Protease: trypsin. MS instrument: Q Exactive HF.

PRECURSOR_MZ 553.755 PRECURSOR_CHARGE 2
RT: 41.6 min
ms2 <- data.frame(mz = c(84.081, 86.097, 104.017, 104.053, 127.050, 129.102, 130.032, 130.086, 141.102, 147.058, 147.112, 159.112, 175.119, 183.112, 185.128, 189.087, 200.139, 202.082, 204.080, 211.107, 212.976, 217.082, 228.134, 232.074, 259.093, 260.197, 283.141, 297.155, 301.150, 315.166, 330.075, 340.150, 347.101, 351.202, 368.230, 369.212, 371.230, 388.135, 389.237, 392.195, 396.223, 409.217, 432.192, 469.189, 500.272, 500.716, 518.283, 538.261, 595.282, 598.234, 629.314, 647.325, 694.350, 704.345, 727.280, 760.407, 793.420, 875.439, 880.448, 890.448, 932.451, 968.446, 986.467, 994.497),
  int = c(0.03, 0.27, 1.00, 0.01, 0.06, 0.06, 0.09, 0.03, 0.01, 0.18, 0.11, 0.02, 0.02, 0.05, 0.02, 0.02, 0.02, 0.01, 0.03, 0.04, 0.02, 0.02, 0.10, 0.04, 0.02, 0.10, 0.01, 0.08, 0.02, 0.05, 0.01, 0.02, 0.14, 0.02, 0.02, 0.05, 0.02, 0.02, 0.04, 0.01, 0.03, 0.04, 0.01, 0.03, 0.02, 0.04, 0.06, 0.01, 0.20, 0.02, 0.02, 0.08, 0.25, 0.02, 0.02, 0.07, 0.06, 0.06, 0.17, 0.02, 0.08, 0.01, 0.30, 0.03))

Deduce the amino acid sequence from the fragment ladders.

A neutral mass of 1105.495 Da follows from the precursor at m/z 553.755 with charge 2+.

y ions: C-terminus first, starting mass water plus a proton (19.018):
y1 147.112: +128.094 = K
y2 260.197: +113.085 = L/I
y3 389.237: +129.040 = E
y4 518.283: +129.046 = E
y5 647.325: +129.042 = E
y6 760.407: +113.082 = L/I
y7 875.439: +115.032 = D
y8 932.451: +57.012 = G
Gap from the last y ion to MH+: 174.05 = C(+71.04)

From a start of one proton (1.007), the b ions read from the N-terminal end:
b2 232.074: +231.067 = a gap (could be C(+71.04) + G, in either order)
b3 347.101: +115.027 = D

Calculated mass 1105.496 Da; matched peptide C[+71.0371]GDLEEELK. Caveat: nothing in these steps tells L from I.

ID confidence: 0.99
Fragment assignments:
| m/z | ion |
|---|---|
| 84.081 | K-NH3 immonium |
| 86.097 | L/I immonium |
| 129.102 | y(1)-H2O |
| 130.086 | y(1)-NH3 |
| 147.058 | a(1) |
| 147.112 | y(1) |
| 204.080 | a(2) |
| 232.074 | b(2) |
| 260.197 | y(2) |
| 347.101 | b(3) |
| 371.230 | y(3)-H2O |
| 388.135 | internal EEE |
| 389.237 | y(3) |
| 500.272 | y(4)-H2O |
| 518.283 | y(4) |
| 629.314 | y(5)-H2O |
| 647.325 | y(5) |
| 760.407 | y(6) |
| 875.439 | y(7) |
| 932.451 | y(8) |
Further peaks fit a co-eluting peptide: LNSVVGEYAR (2+, m/z 554.29): y(1) 175.119, b(2) 228.134, b(3) 315.166, y(3) 409.217, y(4) 538.261, y(5) 595.282, y(6) 694.350, y(7) 793.420, y(8) 880.448, y(9) 994.497